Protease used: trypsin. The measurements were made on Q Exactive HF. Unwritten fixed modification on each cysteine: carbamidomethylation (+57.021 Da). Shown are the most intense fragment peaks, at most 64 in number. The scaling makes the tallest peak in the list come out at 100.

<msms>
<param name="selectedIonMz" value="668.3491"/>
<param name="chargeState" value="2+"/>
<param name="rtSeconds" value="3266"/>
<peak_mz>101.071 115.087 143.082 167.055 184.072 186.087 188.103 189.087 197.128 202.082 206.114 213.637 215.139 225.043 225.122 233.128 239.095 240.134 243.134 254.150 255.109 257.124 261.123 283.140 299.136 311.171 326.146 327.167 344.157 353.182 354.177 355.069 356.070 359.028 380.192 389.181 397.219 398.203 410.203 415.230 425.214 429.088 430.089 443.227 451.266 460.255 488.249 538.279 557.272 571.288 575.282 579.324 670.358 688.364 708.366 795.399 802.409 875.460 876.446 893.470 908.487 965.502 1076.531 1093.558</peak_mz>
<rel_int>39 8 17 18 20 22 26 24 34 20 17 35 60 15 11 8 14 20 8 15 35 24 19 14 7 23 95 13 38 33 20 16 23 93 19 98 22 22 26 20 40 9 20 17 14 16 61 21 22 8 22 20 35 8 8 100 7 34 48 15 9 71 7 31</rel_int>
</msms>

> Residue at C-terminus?
Arginine, written R.

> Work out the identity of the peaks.
y3 +YLR at 451.266 | y4 +Q at 579.324 | y5 +E at 708.366 | y6 +S at 795.399 | y6++ at 398.203 | y7 +I at 908.487 | y8 +G at 965.502 | y9 +Q at 1093.558 | b2 +EI at 243.134 | y9-NH3 at 1076.531 | y9-H2O++ at 538.279 | b2-H2O at 225.122 | b3-H2O at 353.182 | b4-H2O at 410.203 | a2 at 215.139 | immonium Q at 101.071

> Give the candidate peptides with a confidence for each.
EIQGISEQYLR
Match confidence: secure
Alternative assignments: n/a

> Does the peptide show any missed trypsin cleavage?
Missed cleavages: none.